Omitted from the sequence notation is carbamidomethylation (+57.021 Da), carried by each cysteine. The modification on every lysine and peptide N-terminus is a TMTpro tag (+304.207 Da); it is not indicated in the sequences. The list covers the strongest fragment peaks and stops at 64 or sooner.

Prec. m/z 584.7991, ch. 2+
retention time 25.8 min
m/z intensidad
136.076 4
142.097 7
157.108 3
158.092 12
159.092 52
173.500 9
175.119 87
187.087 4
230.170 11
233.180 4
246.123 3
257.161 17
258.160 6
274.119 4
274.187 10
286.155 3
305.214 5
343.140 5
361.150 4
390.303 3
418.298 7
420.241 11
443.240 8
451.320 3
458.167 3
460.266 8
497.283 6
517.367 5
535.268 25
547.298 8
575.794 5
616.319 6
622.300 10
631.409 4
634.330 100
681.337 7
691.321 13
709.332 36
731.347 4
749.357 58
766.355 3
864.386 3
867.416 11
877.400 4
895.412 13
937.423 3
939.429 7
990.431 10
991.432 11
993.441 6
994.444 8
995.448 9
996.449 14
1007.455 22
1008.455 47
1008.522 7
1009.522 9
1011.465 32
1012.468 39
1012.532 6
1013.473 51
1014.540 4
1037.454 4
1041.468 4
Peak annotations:
- 634.330: y5
- 175.119: y1
- 749.357: y6
- 159.092: W immonium
- 709.332: b4
- 535.268: b2
- 257.161: y2-NH3
- 691.321: b4-H2O
- 895.412: b5
- 158.092: y1-NH3
- 420.241: b1
- 867.416: a5
- 274.187: y2
- 622.300: b3
- 460.266: y3
- 547.298: y4
- 443.240: y3-NH3
- 681.337: a4
- 616.319: y5-H2O
- 258.160: int. WV-CO
- 305.214: cleaved tag
- 343.140: int. SSW-H2O
- 575.794: p-H2O++
- 361.150: int. SSW
- 877.400: b5-H2O
- 274.119: int. SW
- 731.347: y6-H2O
- 157.108: y1-H2O
- 246.123: int. SW-CO
- 286.155: int. WV
Call: DDSSWVR
Confidence: 98%
Calculated monoisotopic mass: 1167.5845 Da | Intensity explained: 59% | Bond coverage: 6 of 6 | Neutral mass: 1167.584 Da | Stretches of unproven order: none

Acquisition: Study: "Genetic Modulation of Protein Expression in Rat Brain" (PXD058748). In terms of species, the sample is from Rattus norvegicus. Sample details: material: whole brain. Digestion enzyme: trypsin. Instrument used: Orbitrap Fusion. Fragmentation used: HCD.